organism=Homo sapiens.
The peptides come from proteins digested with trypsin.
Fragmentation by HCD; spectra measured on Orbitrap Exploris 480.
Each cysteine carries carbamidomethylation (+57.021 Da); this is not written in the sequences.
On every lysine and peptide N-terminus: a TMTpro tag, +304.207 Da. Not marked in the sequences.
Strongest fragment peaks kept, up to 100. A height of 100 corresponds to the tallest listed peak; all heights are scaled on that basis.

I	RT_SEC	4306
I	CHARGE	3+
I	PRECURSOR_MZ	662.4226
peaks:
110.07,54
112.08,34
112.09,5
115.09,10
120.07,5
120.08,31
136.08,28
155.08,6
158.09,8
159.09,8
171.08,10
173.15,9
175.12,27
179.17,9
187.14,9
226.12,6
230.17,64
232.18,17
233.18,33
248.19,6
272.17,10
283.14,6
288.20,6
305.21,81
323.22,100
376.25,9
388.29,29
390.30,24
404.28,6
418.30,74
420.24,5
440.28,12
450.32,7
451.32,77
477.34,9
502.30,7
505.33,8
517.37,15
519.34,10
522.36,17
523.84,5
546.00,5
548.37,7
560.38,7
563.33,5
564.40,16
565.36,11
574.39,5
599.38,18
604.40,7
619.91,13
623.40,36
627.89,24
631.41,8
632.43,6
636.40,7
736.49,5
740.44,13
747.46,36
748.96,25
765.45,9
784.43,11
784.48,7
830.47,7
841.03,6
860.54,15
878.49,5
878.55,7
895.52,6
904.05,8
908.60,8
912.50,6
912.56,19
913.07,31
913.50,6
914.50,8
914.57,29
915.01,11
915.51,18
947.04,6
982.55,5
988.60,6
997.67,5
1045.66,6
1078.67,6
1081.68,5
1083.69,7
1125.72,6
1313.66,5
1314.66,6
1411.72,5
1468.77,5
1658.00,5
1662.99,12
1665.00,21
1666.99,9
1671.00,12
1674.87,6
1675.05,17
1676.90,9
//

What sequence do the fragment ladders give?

The neutral mass is 1984.246 Da for the 3+ precursor at m/z 662.4226.

y series, read from the C-terminus, beginning at water plus a proton (19.018):
y1 451.32: +432.30 = K(+304.21)
y3 997.67: +546.35 = a gap that may be K(+304.21) + N (this step gives no order)
y4 1125.72: +128.05 = Q
From the last y ion to the whole peptide (MH+): 859.53 = a stretch that the mass alone does not identify

Take a proton (1.007) as the start and read the b series from the N-terminus:
b1 418.30: +417.29 = L/I with the terminal +304.21
b2 519.34: +101.04 = T
b3 632.43: +113.09 = L/I
b4 747.46: +115.03 = D
b5 860.54: +113.08 = L/I
b6 988.60: +128.06 = Q
Mass difference, last b ion to MH+ minus H2O: 978.64 = a stretch that the mass alone does not identify

Reading, N- to C-terminus: LTLDLQ<546.35>K (unresolved stretches are given as masses). Mass does not tell L from I, so L stands for either.

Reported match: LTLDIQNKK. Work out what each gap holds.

The gap of 546.35 is NK(tmtpro), calculated 546.345.
The peptide's calculated mass is 1984.250 Da.

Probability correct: 99%
Peak labels:
mz,ion
305.21,tag ion
390.30,a1
418.30,b1
451.32,y1
519.34,b2
619.91,y5^2
632.43,b3
747.46,b4
784.48,y8^2
860.54,b5
988.60,b6
997.67,y3
1125.72,y4